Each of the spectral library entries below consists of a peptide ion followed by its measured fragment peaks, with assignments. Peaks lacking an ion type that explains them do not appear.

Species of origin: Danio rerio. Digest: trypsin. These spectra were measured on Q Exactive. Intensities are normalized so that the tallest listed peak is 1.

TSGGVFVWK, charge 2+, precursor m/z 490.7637
72.082,"1.00" [imm V] 74.061,"0.99" [a1+] 84.081,"0.21" [imm K-NH3] 120.081,"0.97" [imm F] 129.102,"0.34" [y1-H2O+]
130.086,"0.15" [y1-NH3+] 147.113,"0.27" [y1+] 159.091,"0.30" [imm W] 161.092,"0.70" [a2+] 171.076,"0.11" [b2-H2O+]
189.087,"0.26" [b2+] 202.083,"0.06" [internal SGG] 214.118,"0.09" [internal GGV] 304.165,"0.05" [internal GVF] 316.165,"0.07" [y2-NH3+]
333.191,"0.40" [y2+] 361.187,"0.12" [internal GGVF] 432.260,"0.16" [y3+] 579.328,"0.13" [y4+] 792.438,"0.17" [y7+]
879.465,"0.05" [y8+]
Chance of being right: 0.99

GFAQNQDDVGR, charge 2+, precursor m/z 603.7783
84.045,"0.24" [imm Q-NH3] 101.071,"0.25" [imm Q] 120.081,"0.63" [imm F] 158.092,"0.05" [y1-NH3+] 175.119,"0.20" [y1+]
177.102,"1.00" [a2+] 200.102,"0.26" [internal AQ] 205.097,"0.65" [b2+] 232.140,"0.34" [y2+] 243.108,"0.06" [internal QN]
276.134,"0.18" [b3+] 331.208,"0.45" [y3+] 446.235,"0.24" [y4+] 457.210,"0.06" [y8-H2O++] 561.262,"0.25" [y5+]
671.312,"0.02" [y6-H2O+] 672.298,"0.08" [y6-NH3+] 689.321,"0.19" [y6+] 786.338,"0.13" [y7-NH3+] 803.361,"0.60" [y7+]
913.411,"0.03" [y8-H2O+] 914.394,"0.20" [y8-NH3+] 931.428,"0.16" [y8+] 1002.455,"0.18" [y9+]
Chance of being right: 0.99

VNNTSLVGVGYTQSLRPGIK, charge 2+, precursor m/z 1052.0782
173.129,"0.03" [internal SL-CO] 201.123,"0.04" [internal SL] 214.119,"0.15" [b2+] 216.098,"0.12" [internal NT] 229.093,"0.09" [internal NN]
311.136,"0.04" [b3-NH3+] 312.129,"0.03" [internal NNT-H2O] 328.161,"0.11" [b3+] 330.139,"0.04" [internal NNT] 411.198,"0.04" [b4-H2O+]
414.272,"0.20" [y4+] 429.207,"0.08" [b4+] 498.233,"0.11" [b5-H2O+] 570.370,"0.09" [y5+] 611.316,"0.12" [b6-H2O+]
612.299,"0.16" [b6-NH3+] 629.324,"0.11" [b6+] 711.370,"0.08" [b7-NH3+] 728.394,"0.04" [b7+] 768.398,"0.04" [b8-NH3+]
770.491,"0.04" [y7+] 898.537,"0.08" [y8+] 999.588,"0.10" [y9+] 1002.545,"0.04" [y19++] 1043.562,"0.04" [precursor-NH3++]
1162.654,"0.08" [y10+] 1201.675,"0.04" [y11-H2O+] 1219.680,"0.57" [y11+] 1318.750,"0.20" [y12+] 1375.769,"1.00" [y13+]
1474.837,"0.41" [y14+] 1587.922,"0.12" [y15+] 1674.935,"0.17" [y16+] 1775.992,"0.04" [y17+]
Chance of being right: 0.99

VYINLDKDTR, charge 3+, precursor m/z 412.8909
86.097,"0.88" [imm L/I] 87.056,"0.09" [imm N] 88.040,"0.06" [imm D] 136.076,"1.00" [imm Y] 158.092,"0.07" [y1-NH3+]
175.119,"0.23" [y1+] 200.139,"0.08" [internal IN-CO] 228.134,"0.11" [internal IN] 235.144,"0.15" [a2+] 263.138,"0.03" [b2+]
276.166,"0.50" [y2+] 391.194,"0.07" [y3+] 431.225,"0.04" [y7++] 472.239,"0.03" [internal LDKD] 519.288,"0.08" [y4+]
634.314,"0.11" [y5+] 747.395,"0.09" [y6+] 844.413,"0.04" [y7-NH3+] 861.440,"0.16" [y7+]
Chance of being right: 0.99